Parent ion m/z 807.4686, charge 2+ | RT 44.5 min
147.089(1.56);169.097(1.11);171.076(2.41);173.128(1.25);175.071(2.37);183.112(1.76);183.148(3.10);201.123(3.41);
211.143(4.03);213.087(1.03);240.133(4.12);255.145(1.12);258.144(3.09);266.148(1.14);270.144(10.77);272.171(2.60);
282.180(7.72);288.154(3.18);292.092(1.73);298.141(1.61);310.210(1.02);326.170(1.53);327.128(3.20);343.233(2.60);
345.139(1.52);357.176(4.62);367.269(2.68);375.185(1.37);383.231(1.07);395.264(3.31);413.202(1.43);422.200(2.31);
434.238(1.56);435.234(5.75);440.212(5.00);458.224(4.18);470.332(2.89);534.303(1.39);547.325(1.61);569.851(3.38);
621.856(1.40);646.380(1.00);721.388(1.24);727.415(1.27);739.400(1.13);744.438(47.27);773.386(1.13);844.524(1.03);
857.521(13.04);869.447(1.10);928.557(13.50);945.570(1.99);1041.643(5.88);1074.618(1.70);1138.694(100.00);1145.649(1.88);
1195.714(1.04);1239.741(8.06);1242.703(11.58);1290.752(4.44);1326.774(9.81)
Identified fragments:
internal SL-CO 173.128
b2 175.071
internal SL-H2O 183.112
internal PL-CO 183.148
internal SL 201.123
internal PL 211.143
y2-NH3 255.145
b3-H2O 270.144
y2 272.171
internal PLA 282.180
b3 288.154
internal PLV 310.210
b4-H2O 357.176
b4 375.185
internal PLAI 395.264
y3 435.234
b5-H2O 458.224
y4 534.303
y10^2+ 569.851
y6-NH3 727.415
b8-H2O 739.400
y6 744.438
y7 857.521
y8 928.557
y9 1041.643
y10 1138.694
y11 1239.741
y12 1326.774
Peptide call: SSLSTPLAIPLVYPR
Probability: 99%
Runners-up: none
Modified residues: none; Explained intensity: 78%; Cleavages seen: 11 of 14; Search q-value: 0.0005; Neutral mass: 1612.923 Da; Peptide ends: one end was not made by the enzyme

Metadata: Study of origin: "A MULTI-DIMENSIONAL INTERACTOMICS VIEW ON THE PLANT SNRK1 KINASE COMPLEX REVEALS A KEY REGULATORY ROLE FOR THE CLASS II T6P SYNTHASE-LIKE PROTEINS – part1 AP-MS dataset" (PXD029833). Taxon: Arabidopsis thaliana. Proteins were cut into peptides with trypsin.